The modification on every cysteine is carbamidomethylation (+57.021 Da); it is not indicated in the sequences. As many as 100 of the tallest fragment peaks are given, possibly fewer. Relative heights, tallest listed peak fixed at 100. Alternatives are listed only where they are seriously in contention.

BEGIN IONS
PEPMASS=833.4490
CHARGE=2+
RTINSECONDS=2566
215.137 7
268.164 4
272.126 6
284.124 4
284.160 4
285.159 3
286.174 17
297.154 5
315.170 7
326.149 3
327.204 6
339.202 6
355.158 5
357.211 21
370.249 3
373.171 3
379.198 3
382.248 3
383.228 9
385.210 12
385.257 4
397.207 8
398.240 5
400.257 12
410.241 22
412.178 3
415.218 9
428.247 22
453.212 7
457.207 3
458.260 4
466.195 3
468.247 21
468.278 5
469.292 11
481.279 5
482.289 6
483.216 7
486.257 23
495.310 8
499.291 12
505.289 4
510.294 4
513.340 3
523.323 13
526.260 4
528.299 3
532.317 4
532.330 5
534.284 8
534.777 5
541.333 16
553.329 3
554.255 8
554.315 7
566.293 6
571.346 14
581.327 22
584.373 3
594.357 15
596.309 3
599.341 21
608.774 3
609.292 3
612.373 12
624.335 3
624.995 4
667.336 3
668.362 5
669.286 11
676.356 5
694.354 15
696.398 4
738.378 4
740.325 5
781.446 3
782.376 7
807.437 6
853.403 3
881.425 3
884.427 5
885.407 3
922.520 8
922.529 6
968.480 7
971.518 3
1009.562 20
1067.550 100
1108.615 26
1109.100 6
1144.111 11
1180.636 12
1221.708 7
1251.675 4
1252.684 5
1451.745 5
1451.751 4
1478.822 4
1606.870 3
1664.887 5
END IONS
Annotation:
453.212  y3
566.293  y4
694.354  y5
807.437  y6
1067.550  y8
534.284  y8^2+
1180.636  y9
1251.675  y10
1451.751  y12
215.137  b2
286.174  b3
415.218  b4
486.257  b5
599.341  b6
696.398  b7
268.164  b3-H2O
397.207  b4-H2O
468.247  b5-H2O
581.327  b6-H2O
458.260  a5
571.346  a6
272.126  internal-AEA
385.210  internal-LAEA
1252.684  y10 13C
Putative peptide: TLAEALPYIQIYDR - confident, 99%
Chemical formula: C77H120N18O23 | Calculated monoisotopic mass: 1664.8774 Da | Mass error: +3.6 ppm | Explained intensity: 40% | Cleavages seen: 10 of 13 | Source protein: Acetylglutamate kinase (argB, B8GYF5) | Location: 15-28 | Protein's organism: Caulobacter vibrioides | Precursor neutral mass: 1664.883 Da
Further peaks fit a co-eluting peptide: TIAAAIAPDAQAADLVSPGHVFPLR/3 at m/z 834.45, with b4 357.211, y3 385.257, b6 541.333, b7 612.373, y8 922.529, y9 1009.562, y11 1221.708, y14 1478.822, y15 1606.870

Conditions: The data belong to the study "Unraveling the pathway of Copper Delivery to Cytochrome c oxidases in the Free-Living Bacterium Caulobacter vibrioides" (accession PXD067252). Sample from Caulobacter vibrioides NA1000. Experimental condition: strain: NA1000; material: whole cells. Cleaved with trypsin. The mass spectrometer used for acquisition was timsTOF Pro.